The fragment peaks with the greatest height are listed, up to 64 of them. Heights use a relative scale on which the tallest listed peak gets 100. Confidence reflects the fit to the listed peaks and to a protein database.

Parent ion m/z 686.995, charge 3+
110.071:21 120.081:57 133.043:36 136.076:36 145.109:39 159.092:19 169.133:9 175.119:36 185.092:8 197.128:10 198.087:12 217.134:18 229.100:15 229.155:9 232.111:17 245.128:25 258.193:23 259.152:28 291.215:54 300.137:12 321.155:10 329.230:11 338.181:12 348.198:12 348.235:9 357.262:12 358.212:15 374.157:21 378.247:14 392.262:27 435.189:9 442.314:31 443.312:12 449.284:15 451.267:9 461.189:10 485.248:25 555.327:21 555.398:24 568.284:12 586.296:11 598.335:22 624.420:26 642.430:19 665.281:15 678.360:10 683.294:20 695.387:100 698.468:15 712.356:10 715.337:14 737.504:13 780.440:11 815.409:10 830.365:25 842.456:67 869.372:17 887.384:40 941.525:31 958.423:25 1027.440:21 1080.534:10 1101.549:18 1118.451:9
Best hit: [+144.1021]-NPETEDGAC[+57.0215]VFPFLYR (99%)
Monoisotopic mass: 2057.9639 Da | Species: Mus musculus
Identified fragments:
110.071 21 unknown
120.081 57 F immonium
133.043 36 C(cam) immonium
136.076 36 Y immonium
145.109 39 tag ion
159.092 19 unknown
169.133 9 unknown
175.119 36 y1
185.092 8 unknown
197.128 10 unknown
198.087 12 unknown
217.134 18 FP-CO internal
229.100 15 unknown
229.155 9 unknown
232.111 17 unknown
245.128 25 FP internal
258.193 23 unknown
259.152 28 b1
291.215 54 unknown
300.137 12 unknown
321.155 10 y2-NH3
329.230 11 unknown
338.181 12 y2
348.198 12 y5++
348.235 9 unknown
357.262 12 unknown
358.212 15 PFL internal
374.157 21 unknown
378.247 14 unknown
392.262 27 unknown
435.189 9 unknown
442.314 31 unknown
443.312 12 unknown
449.284 15 unknown
451.267 9 y3
461.189 10 unknown
485.248 25 b3
555.327 21 unknown
555.398 24 unknown
568.284 12 b4-H2O
586.296 11 b4
598.335 22 y4
624.420 26 unknown
642.430 19 unknown
665.281 15 unknown
678.360 10 y5-NH3
683.294 20 unknown
695.387 100 y5
698.468 15 unknown
712.356 10 unknown
715.337 14 b5
737.504 13 unknown
780.440 11 unknown
815.409 10 unknown
830.365 25 b6
842.456 67 y6
869.372 17 b7-H2O
887.384 40 b7
941.525 31 y7
958.423 25 b8
1027.440 21 unknown
1080.534 10 unknown
1101.549 18 y8
1118.451 9 b9

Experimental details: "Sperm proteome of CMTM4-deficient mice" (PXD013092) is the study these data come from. The sample derives from Mus musculus. Experimental condition: material: sperm; itraq mix: Cmtm4 knockout and wild type. Enzyme used for proteolysis: trypsin. Acquired on Q Exactive.